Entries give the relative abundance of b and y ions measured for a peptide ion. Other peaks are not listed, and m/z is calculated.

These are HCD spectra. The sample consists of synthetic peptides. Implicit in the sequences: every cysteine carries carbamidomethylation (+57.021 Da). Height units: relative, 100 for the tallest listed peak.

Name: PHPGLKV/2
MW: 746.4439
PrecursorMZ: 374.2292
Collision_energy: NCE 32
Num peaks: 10
118.086 5 y1+
235.119 100 b2+
246.181 22 y2+
325.703 7 y6++
359.265 4 y3+
389.193 4 b4+
416.287 6 y4+
502.277 5 b5+
513.340 47 y5+
650.398 2 y6+

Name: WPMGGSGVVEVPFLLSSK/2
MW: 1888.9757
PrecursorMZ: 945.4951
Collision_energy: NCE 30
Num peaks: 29
147.113 8 y1+
234.145 15 y2+
284.139 14 b2+
321.177 39 y3+
415.180 20 b3+
434.261 23 y4+
472.201 5 b4+
547.345 14 y5+
616.255 3 b6+
673.276 3 b7+
694.413 4 y6+
772.345 12 b8+
791.466 100 y7+
852.455 39 y17++
871.413 8 b9+
890.535 22 y8+
1000.456 15 b10+
1019.577 27 y9+
1099.524 32 b11+
1118.646 41 y10+
1217.714 7 y11+
1274.735 14 y12+
1343.645 8 b13+
1361.767 7 y13+
1418.789 8 y14+
1456.729 1 b14+
1475.810 20 y15+
1606.851 9 y16+
1703.904 1 y17+

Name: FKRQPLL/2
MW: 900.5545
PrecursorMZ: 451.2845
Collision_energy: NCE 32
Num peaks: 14
132.102 17 y1+
245.186 10 y2+
276.171 7 b2+
280.669 14 b4++
329.195 47 b5++
342.239 10 y3+
377.750 17 y6++
385.737 100 b6++
432.272 24 b3+
560.330 70 b4+
626.398 86 y5+
657.383 7 b5+
754.493 33 y6+
770.467 21 b6+

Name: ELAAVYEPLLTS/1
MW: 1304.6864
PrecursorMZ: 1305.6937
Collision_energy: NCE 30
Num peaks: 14
207.098 6 y2+
243.134 10 b2+
314.171 33 b3+
320.182 15 y3+
385.208 63 b4+
433.266 4 y4+
484.277 48 b5+
530.318 100 y5+
647.340 24 b6+
659.361 8 y6+
776.383 18 b7+
873.435 5 b8+
986.519 7 b9+
1099.603 3 b10+

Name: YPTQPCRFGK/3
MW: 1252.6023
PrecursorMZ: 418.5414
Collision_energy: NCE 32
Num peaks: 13
147.113 9 y1+
204.134 4 y2+
261.123 4 b2+
351.203 4 y3+
382.697 33 y6++
446.727 2 y7++
497.250 11 y8++
507.304 4 y4+
545.777 17 y9++
667.334 7 y5+
764.387 100 y6+
892.446 11 y7+
993.493 11 y8+

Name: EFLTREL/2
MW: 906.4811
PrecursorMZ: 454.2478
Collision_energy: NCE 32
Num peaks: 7
132.102 6 y1+
277.118 5 b2+
316.192 2 y5++
417.246 22 y3+
518.293 100 y4+
631.377 73 y5+
778.446 6 y6+

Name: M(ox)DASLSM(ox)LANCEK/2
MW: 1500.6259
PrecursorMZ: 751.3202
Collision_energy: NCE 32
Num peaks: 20
147.113 10 y1+
263.070 100 b2+
276.155 6 y2+
334.107 71 b3+
421.139 21 b4+
436.186 29 y3+
484.712 2 y8++
534.223 4 b5+
541.254 1 y9++
550.229 46 y4+
621.255 46 b6+
734.350 29 y6+
768.290 1 b7+
881.374 17 b8+
952.411 2 b9+
968.418 52 y8+
1081.502 19 y9+
1168.534 31 y10+
1239.571 10 y11+
1354.598 3 y12+

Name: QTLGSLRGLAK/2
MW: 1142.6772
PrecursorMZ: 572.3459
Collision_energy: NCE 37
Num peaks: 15
147.113 45 y1+
218.150 18 y2+
230.114 23 b2+
388.255 5 y4+
401.251 3 y8++
457.793 9 y9++
499.293 15 b10++
508.317 3 y10++
544.357 10 y5+
657.441 11 y6+
744.473 16 y7+
801.494 100 y8+
914.578 91 y9+
997.579 12 b10+
1015.626 25 y10+

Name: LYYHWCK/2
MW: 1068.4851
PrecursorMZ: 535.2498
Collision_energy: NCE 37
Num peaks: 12
147.113 16 y1+
277.155 24 b2+
307.143 59 y2+
315.644 35 y4++
397.176 17 y5++
478.708 9 y6++
493.223 100 y3+
577.277 4 b4+
630.282 55 y4+
763.356 2 b5+
793.345 35 y5+
956.408 17 y6+

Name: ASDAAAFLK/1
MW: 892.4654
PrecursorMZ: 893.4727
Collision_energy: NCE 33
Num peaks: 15
147.113 30 y1+
159.076 4 b2+
260.197 35 y2+
274.103 38 b3+
345.140 54 b4+
407.265 81 y3+
416.178 86 b5+
478.302 55 y4+
487.215 100 b6+
549.340 24 y5+
620.377 32 y6+
634.283 46 b7+
735.404 6 y7+
747.367 8 b8+
822.436 4 y8+

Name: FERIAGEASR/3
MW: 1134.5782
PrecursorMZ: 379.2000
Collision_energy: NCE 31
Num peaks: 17
167.098 1 y3++
175.119 25 y1+
217.113 5 b3++
262.151 17 y2+
277.118 2 b2+
333.188 47 y3+
430.241 37 y8++
433.219 25 b3+
462.231 12 y4+
494.762 100 y9++
519.252 41 y5+
546.303 9 b4+
590.289 15 y6+
617.341 5 b5+
674.362 13 b6+
703.373 6 y7+
803.405 4 b7+